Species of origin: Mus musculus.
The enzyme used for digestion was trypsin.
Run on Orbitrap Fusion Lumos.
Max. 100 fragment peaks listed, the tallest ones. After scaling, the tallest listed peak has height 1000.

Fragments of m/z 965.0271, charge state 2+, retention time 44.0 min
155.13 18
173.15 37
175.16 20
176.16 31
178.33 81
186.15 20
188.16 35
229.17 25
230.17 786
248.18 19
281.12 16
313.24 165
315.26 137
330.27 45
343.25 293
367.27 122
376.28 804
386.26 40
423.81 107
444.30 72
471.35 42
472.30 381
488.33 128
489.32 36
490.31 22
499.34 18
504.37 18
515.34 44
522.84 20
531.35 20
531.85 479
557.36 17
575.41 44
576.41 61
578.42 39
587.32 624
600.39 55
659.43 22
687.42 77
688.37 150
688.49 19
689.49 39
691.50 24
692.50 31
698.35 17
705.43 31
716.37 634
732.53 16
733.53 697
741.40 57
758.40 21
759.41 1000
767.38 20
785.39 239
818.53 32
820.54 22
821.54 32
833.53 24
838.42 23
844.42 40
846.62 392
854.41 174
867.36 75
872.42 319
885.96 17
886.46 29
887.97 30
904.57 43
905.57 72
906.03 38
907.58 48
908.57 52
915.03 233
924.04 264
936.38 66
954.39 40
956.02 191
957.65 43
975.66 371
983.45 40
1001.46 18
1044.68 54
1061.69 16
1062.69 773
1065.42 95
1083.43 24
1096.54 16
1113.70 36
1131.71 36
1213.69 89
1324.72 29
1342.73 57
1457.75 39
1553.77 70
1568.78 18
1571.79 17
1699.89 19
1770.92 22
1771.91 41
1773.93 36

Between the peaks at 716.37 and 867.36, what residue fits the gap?
Gap: 150.99 | Match: cysteine (C) with trioxidation | Residue mass: 150.99

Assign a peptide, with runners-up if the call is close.
[+229.1629]-LEDEC[+47.9847]SELK[+229.1629]K[+229.1629] [0.90]

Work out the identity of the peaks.
376.28: y1
733.53: y2
846.62: y3
975.66: y4
1062.69: y5
531.85: y5^2+
1213.69: y6
1342.73: y7
1457.75: y8
343.25: b1
472.30: b2
587.32: b3
716.37: b4
867.36: b5
954.39: b6
1083.43: b7
1553.77: b9
957.65: y4-H2O
1044.68: y5-H2O
522.84: y5-H2O^2+
1324.72: y7-H2O
1568.78: y9-H2O
785.39: y9-NH3^2+
698.35: b4-H2O
936.38: b6-H2O
1065.42: b7-H2O
315.26: a1
444.30: a2
688.37: a4
956.02: p-H2O^2+
471.35: LK[+229.1629] internal
600.39: ELK[+229.1629] internal
687.42: SELK[+229.1629] internal
230.17: whole tag

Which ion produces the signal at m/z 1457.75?
Identity of m/z 1457.75: y8 - the last 8 residues (DECSELKK), charge 1+.

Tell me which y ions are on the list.
y1, y2, y3, y4, y5, y6, y7 and y8.

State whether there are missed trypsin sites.
Count: 1. Location: after K9.